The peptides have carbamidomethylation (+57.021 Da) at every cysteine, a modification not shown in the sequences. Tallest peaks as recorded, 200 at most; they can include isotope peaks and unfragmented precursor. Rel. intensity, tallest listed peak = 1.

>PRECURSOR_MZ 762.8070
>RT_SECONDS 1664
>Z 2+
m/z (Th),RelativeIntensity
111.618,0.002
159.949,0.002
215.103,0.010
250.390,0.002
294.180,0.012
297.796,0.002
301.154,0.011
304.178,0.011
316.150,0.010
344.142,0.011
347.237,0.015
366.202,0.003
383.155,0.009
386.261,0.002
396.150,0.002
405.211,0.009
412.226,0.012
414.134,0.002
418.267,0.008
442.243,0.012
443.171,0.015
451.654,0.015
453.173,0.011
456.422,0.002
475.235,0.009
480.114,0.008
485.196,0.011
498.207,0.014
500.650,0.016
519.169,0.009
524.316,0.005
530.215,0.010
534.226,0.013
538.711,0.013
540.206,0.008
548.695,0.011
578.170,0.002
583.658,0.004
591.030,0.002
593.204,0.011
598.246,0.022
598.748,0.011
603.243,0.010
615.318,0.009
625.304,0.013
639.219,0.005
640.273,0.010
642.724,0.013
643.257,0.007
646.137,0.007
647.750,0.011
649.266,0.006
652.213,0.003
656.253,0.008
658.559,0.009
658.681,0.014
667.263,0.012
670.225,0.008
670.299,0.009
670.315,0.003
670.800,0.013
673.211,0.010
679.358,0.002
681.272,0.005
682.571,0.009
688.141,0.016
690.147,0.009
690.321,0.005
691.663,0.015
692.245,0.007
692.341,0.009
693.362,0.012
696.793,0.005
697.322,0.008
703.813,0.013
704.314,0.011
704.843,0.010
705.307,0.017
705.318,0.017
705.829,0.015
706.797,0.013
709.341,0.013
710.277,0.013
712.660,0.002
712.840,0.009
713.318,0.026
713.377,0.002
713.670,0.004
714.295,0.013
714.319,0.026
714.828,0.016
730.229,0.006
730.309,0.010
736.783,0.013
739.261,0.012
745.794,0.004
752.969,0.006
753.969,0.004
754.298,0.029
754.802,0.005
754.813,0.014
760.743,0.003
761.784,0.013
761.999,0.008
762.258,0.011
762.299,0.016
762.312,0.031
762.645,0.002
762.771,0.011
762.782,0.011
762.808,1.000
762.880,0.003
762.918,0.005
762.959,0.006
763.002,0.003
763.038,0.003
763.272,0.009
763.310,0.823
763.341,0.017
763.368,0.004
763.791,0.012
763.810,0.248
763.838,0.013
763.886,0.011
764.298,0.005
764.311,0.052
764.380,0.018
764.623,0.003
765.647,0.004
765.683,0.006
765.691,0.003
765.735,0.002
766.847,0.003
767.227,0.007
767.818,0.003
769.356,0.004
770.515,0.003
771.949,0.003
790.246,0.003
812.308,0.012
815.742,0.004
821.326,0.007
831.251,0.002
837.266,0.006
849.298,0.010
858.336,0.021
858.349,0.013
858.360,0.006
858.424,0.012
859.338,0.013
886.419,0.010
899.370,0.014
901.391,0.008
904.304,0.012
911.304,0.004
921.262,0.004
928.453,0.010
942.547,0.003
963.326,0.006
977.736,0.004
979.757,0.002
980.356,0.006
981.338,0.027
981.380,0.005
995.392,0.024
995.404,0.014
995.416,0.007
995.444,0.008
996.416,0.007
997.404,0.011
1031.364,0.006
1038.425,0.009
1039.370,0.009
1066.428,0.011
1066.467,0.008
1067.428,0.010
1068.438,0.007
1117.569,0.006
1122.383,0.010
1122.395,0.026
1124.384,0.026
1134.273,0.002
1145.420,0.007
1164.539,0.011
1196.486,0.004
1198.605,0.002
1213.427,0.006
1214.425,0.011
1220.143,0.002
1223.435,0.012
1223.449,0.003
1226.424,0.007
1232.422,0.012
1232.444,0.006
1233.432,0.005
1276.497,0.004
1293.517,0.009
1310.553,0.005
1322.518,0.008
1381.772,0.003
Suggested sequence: DVDEAHY[Phospho]AYSFK, 90%
PTMs: phosphorylation on Y7 | Theoretical neutral mass: 1523.5970 Da | Matched intensity: 32% | Backbone bonds with an ion: 9 of 11 | Organism: Homo sapiens
Labelled peaks: {"294.18": "y2", "615.32": "y5", "858.35": "y6", "995.40": "y7", "498.21": "y7 2+", "1066.43": "y8", "598.25": "y9 2+", "705.31": "y11 2+", "215.10": "b2", "530.22": "b5", "667.26": "b6", "981.34": "b8", "696.79": "y11-NH3 2+", "649.27": "b6-H2O", "963.33": "b8-H2O", "1213.43": "b10-H2O", "754.30": "precursor-NH3 2+", "762.81": "precursor 2+", "598.75": "y9 2+ M+1", "754.80": "precursor-NH3 2+ M+1", "1067.43": "y8 M+1", "1068.44": "y8 M+2"}

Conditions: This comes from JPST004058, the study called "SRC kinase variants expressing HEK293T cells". Sample: Homo sapiens. The sample: strain: HEK293T; material: cell lysate; extract: TiO2 phosphopeptide enrichment. Protein digestion was performed with trypsin.